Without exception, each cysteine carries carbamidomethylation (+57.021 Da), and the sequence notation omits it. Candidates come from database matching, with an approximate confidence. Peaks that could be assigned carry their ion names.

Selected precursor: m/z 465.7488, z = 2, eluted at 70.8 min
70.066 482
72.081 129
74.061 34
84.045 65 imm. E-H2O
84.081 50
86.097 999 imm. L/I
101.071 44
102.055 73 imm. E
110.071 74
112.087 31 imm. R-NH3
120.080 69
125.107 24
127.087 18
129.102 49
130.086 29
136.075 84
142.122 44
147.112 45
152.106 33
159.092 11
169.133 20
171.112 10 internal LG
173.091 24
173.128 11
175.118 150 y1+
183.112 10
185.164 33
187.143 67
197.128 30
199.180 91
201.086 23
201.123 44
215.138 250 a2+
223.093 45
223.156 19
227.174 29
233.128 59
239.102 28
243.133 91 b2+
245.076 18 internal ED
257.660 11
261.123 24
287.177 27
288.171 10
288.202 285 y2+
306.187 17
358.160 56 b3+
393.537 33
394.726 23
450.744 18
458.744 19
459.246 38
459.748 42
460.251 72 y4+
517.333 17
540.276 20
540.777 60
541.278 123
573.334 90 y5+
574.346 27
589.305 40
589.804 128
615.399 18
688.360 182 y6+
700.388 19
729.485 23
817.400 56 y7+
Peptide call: LEDLGDLR (confidence 99%)
Modifications: none
Formula: C39H67N11O15
Bond coverage: 6 of 7
Taxon: Mus musculus
Observed mass: 929.483 Da
Residues whose order the peaks leave open: G5-D6

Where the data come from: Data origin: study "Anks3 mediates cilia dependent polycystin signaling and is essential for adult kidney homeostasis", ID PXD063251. Source species: Mus musculus. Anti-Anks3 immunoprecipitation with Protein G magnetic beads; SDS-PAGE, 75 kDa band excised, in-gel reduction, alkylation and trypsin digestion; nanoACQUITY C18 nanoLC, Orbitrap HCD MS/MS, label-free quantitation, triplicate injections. Sample conditions: strain: Pkd1 flox/flox; Pax8rtTA; TetOCre; material: primary kidney cell culture; extract: anti-Anks3 immunoprecipitate, 75 kDa gel band. For digestion, trypsin was used. What were the spectra measured on? Q Exactive Plus.